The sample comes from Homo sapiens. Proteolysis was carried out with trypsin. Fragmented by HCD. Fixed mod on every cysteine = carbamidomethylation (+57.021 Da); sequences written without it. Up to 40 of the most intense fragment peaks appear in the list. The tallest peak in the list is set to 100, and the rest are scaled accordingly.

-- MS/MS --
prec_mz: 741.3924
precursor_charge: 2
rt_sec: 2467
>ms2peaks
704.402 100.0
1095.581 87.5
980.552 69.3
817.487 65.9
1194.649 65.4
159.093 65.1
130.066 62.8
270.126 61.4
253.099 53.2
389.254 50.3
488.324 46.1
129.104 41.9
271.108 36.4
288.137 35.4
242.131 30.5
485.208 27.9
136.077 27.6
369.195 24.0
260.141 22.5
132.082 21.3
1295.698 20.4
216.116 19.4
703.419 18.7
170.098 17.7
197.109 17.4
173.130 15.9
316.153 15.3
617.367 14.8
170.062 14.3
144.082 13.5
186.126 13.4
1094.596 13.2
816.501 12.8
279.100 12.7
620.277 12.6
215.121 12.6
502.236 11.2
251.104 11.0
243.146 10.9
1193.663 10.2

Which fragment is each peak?
389.254: y(4), 488.324: y(5) +V, 617.367: y(6) +Q[Deamidated], 704.402: y(7) +S, 817.487: y(8) +L, 980.552: y(9) +Y, 1095.581: y(10) +D, 1194.649: y(11) +V, 1295.698: y(12) +T, 288.137: b(2) +WT, 502.236: b(4) +VD, 129.104: y(1)-H2O, 270.126: b(2)-H2O, 369.195: b(3)-H2O, 260.141: a(2), 186.126: internal-GK, 243.146: internal-GGK, 251.104: internal-DY-CO, 279.100: internal-DY, 316.153: internal-TVD, 136.077: imm(Y), 159.093: imm(W)

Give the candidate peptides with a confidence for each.
WTVDYLSQ[Deamidated]VGGKK
Match confidence: high, 99%

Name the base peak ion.
m/z 704.402 represents y(7), namely the last 7 residues (SQVGGKK), charge 1+.

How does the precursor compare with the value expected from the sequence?
Theory gives m/z 741.3854; the error is then +9.5 ppm.

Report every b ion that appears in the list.
b2 and b4.